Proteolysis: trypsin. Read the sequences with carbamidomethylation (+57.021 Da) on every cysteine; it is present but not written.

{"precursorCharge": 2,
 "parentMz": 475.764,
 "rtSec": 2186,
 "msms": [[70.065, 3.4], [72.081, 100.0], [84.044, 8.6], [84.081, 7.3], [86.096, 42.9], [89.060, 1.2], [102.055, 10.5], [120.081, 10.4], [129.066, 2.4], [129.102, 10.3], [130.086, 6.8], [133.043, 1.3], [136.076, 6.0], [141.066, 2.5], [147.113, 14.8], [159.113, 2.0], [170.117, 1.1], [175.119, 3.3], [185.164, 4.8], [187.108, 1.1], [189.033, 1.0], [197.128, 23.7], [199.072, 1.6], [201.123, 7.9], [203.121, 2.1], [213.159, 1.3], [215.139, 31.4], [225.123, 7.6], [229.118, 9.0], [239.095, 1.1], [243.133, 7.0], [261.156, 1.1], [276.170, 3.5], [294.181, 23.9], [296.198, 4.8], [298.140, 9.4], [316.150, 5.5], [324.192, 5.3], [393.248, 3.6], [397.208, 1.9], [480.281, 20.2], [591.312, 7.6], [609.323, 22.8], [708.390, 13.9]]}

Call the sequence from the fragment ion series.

Precursor (2+) at m/z 475.764: neutral mass 949.513 Da.

y series, read from the C-terminus, beginning at water plus a proton (19.018):
y1 147.113: +128.095 = K
y2 294.181: +147.068 = F
y3 393.248: +99.067 = V
y4 480.281: +87.033 = S
y5 609.323: +129.042 = E
y6 708.390: +99.067 = V
Mass difference, last y ion to MH+: 242.13 = a gap that could be E + L/I, or K + N

Combined: [242.13]VESVFK. These steps give only the mass of each gap.

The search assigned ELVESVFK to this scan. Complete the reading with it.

242.13 = EL (calculated 242.127)
Calculated mass 949.512 Da; observed 949.513 Da.

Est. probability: 0.99
Interpreted peaks: imm. V (72.081); imm. E-H2O (84.044); imm. K-NH3 (84.081); imm. L/I (86.096); a1 (102.055); imm. F (120.081); y1-H2O (129.102); y1-NH3 (130.086); y1 (147.113); internal SV-CO (159.113); internal LV-CO (185.164); internal SV (187.108); internal VE-CO (201.123); internal LV (213.159); a2 (215.139); b2-H2O (225.123); internal VE (229.118); b2 (243.133); y2-H2O (276.170); y2 (294.181); internal VES-H2O (298.140); internal VES (316.150); b3-H2O (324.192); y3 (393.248); y4 (480.281); y5-H2O (591.312); y5 (609.323); y6 (708.390)